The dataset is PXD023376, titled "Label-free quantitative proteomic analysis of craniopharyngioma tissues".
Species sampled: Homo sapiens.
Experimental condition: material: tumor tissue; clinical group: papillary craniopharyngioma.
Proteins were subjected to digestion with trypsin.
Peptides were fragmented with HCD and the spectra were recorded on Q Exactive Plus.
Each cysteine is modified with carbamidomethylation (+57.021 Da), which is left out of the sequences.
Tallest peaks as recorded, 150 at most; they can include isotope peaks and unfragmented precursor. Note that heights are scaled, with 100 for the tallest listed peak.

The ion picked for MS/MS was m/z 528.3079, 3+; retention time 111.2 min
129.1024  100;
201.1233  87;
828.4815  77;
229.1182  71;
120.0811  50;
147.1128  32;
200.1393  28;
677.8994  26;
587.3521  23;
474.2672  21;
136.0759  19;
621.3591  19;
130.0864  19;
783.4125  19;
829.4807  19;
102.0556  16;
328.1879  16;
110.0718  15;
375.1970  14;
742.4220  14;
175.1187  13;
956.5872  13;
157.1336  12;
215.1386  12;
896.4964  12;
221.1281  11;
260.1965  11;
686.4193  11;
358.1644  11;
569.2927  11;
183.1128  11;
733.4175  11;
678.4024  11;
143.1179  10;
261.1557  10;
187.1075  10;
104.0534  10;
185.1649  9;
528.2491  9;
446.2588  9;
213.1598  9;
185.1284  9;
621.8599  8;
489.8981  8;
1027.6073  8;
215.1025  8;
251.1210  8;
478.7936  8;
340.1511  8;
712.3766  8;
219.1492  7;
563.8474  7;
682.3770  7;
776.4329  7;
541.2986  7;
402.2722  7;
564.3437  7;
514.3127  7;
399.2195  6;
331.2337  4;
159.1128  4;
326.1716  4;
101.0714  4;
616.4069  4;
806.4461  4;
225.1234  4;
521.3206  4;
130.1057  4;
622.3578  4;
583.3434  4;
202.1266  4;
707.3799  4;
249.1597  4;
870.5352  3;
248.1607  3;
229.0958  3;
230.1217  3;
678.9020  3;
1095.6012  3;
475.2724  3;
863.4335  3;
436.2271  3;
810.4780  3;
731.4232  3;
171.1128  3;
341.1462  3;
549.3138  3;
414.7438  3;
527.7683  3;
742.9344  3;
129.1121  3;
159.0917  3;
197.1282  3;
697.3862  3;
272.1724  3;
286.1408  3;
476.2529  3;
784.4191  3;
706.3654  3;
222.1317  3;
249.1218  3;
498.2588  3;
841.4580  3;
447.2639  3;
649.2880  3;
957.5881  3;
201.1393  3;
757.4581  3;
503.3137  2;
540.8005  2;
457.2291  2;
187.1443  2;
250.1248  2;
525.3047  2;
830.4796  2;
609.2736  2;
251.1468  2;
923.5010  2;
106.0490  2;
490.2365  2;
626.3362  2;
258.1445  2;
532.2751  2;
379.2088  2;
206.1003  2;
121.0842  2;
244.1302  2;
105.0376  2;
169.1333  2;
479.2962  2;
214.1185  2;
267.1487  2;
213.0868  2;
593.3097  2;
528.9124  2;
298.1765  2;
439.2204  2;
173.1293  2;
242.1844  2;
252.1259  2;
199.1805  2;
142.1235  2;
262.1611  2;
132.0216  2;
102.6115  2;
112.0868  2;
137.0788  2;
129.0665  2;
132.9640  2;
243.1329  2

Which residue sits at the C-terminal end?
Lysine, written K.

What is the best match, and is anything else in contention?
VELDVAKPDLTAALK, probability 99%

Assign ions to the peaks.
147.1128 y1, 260.1965 y2, 331.2337 y3, 402.2722 y4, 503.3137 y5, 616.4069 y6, 731.4232 y7, 828.4815 y8, 414.7438 y8(2+), 956.5872 y9, 478.7936 y9(2+), 1027.6073 y10, 514.3127 y10(2+), 563.8474 y11(2+), 621.3591 y12(2+), 677.8994 y13(2+), 742.4220 y14(2+), 229.1182 b2, 457.2291 b4, 540.8005 b10(2+), 129.1024 y1-H2O, 130.0864 y1-NH3, 242.1844 y2-H2O, 810.4780 y8-H2O, 733.4175 y14-H2O(2+), 439.2204 b4-H2O, 201.1233 a2, 244.1302 int(TAA), 286.1408 int(DVA), 326.1716 int(PDL), 328.1879 int(LDV), 498.2588 int(PDLTA), 569.2927 int(PDLTAA), 102.0556 imm(E), 130.1057 y1-H2O isotope, 202.1266 a2 isotope, 230.1217 b2 isotope, 479.2962 y9(2+) isotope, 564.3437 y11(2+) isotope, 621.8599 y12(2+) isotope, 622.3578 y12(2+) 2nd isotope, 678.4024 y13(2+) isotope, 678.9020 y13(2+) 2nd isotope, 829.4807 y8 isotope, 830.4796 y8 2nd isotope, 957.5881 y9 isotope